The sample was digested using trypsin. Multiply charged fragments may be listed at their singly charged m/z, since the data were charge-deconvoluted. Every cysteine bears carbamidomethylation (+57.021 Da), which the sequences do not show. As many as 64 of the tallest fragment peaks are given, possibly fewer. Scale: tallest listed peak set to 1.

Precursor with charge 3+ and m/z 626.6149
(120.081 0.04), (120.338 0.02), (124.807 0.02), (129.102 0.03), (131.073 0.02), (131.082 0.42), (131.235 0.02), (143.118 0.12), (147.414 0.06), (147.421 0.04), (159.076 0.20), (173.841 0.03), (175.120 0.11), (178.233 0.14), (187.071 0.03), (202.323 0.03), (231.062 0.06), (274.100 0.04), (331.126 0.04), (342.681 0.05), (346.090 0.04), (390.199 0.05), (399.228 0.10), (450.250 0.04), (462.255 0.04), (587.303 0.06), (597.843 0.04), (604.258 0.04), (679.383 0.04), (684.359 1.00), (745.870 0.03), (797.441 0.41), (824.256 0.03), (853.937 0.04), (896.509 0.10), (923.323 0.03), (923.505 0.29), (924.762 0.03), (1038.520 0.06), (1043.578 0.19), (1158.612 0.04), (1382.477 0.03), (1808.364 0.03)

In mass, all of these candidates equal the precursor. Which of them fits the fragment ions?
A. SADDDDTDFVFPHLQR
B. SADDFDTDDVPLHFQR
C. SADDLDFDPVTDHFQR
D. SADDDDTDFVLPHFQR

It is D, SADDDDTDFVLPHFQR.

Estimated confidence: 0.99
Assignments: 120.08: imm. F, 131.08: a2, 159.08: b2, 175.12: y1, 187.07: internal AD, 231.06: internal DD, 274.10: b3, 342.68: y5++, 346.09: internal DDD, 399.23: y6++, 450.25: y3, 587.30: y4, 684.36: y5, 797.44: y6, 896.51: y7, 1043.58: y8, 1158.61: y9